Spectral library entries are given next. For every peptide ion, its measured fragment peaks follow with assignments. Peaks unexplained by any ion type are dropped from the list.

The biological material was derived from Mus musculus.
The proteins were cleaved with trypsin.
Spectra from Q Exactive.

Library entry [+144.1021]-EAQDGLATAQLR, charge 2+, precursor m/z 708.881
101.0713 575 = immonium Q
102.0552 156 = immonium E
112.0871 244 = immonium R-NH3
145.1093 664 = cleaved tag
158.0925 668 = y1-NH3
175.1189 999 = y1
246.1568 548 = a1
271.1763 110 = y2-NH3
274.1512 539 = b1
345.1882 196 = b2
473.2473 143 = b3
588.2751 116 = b4
645.2946 167 = b5
Est. probability: 99%

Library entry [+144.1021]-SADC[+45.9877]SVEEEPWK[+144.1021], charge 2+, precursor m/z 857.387
102.0556 117 = immonium E
145.1093 269 = cleaved tag
159.1130 31 = internal-SV-CO
187.0713 29 = internal-AD
187.1078 29 = internal-SV
201.1236 52 = internal-VE-CO
204.1452 109 = a1
227.1029 40 = internal-EP
229.1183 63 = internal-VE
231.0976 33 = internal-EE-CO
232.1406 221 = b1
237.0363 31 = internal-C[+45.9877]S
241.0817 79 = internal-EE-H2O
256.1445 102 = internal-PW-CO
259.0925 82 = internal-EE
284.1395 64 = internal-PW
291.2142 999 = y1
303.1775 118 = b2
418.2051 797 = b3
460.2686 56 = y2-NH3
477.2944 442 = y2
539.2072 45 = a4
567.2029 158 = b4
574.3471 552 = y3
626.2411 76 = a5
636.2241 248 = b5-H2O
654.2340 191 = b5
685.3793 144 = y4-H2O
725.3051 41 = a6
735.2919 103 = b6-H2O
753.3013 55 = b6
882.3451 91 = b7
Est. probability: 99%

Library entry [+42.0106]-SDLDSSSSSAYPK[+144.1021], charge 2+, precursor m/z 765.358
102.0556 45 = a1
130.0500 42 = b1
136.0755 268 = immonium Y
145.1093 152 = cleaved tag
227.0662 558 = b2-H2O
244.0929 165 = internal-SSS-H2O
245.0769 61 = b2
262.1040 19 = internal-SSS
291.2139 698 = y1
330.1660 113 = a3
340.1501 22 = b3-H2O
344.1452 125 = internal-DLD
358.1606 125 = b3
370.2563 56 = y2-H2O
388.2676 999 = y2
455.1774 38 = b4-H2O
473.1896 19 = b4
551.3307 32 = y3
Est. probability: 99%